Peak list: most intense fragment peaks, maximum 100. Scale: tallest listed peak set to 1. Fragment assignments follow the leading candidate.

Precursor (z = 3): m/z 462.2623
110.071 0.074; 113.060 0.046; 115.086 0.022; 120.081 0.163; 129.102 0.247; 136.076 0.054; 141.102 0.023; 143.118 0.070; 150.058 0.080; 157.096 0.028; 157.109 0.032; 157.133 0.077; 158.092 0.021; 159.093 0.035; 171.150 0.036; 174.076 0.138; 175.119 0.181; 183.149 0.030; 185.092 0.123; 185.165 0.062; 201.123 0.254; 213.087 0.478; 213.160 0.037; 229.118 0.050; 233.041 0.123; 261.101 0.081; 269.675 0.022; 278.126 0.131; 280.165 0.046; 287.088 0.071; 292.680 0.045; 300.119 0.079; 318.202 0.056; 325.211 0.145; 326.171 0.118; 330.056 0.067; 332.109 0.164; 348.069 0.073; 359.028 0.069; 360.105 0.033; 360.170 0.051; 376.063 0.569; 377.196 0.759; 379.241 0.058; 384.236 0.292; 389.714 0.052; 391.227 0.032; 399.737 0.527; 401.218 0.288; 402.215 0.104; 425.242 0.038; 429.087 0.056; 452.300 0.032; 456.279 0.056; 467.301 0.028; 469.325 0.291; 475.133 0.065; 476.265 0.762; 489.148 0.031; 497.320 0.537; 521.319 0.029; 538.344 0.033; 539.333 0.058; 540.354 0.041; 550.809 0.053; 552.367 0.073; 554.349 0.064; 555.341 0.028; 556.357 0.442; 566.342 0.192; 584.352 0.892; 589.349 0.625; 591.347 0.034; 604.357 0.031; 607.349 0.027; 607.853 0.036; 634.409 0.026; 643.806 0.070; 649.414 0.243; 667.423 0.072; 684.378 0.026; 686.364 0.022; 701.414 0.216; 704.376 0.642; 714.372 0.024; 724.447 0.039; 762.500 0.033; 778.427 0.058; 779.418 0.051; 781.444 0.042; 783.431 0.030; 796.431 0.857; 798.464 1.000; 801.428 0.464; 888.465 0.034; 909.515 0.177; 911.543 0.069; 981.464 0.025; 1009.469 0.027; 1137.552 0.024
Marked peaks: 157.096 = internal-SP-CO, 157.109 = y1-H2O, 158.092 = y1-NH3, 175.119 = y1, 185.092 = internal-SP, 185.165 = internal-LV-CO, 201.123 = internal-LS, 213.087 = internal-PD, 213.160 = internal-LV, 229.118 = internal-DL, 261.101 = y2-NH3, 278.126 = y2, 292.680 = b6^2, 300.119 = internal-SPD, 326.171 = internal-PDL, 360.170 = y3-NH3, 377.196 = y3, 384.236 = b4, 389.714 = b8-H2O^2, 401.218 = y7^2, 425.242 = internal-PDLV, 469.325 = a5, 476.265 = y4, 497.320 = b5, 556.357 = a6, 566.342 = b6-H2O, 584.352 = b6, 589.349 = y5, 686.364 = y6-H2O, 704.376 = y6, 778.427 = b8-H2O, 796.431 = b8, 801.428 = y7, 888.465 = y8, 909.515 = b9
Leading candidate: RGLGLSPDLVVCR
How sure: 99%
Modified residues: none
Molecular formula: C59H105N19O17S
Precursor error: -0.4 ppm
Share of listed intensity explained: 60%
Bonds covered: 9 of 12
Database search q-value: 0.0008
Species: Homo sapiens
Precursor neutral mass: 1383.765 Da

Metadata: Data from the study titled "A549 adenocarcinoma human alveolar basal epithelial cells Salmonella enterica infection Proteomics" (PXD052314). The study covers Escherichia coli and Homo sapiens. The sample: strain: A549; material: cells. No protease digestion was performed before the peptides were measured. MS instrument: Orbitrap Exploris 480 | fragmentation: HCD.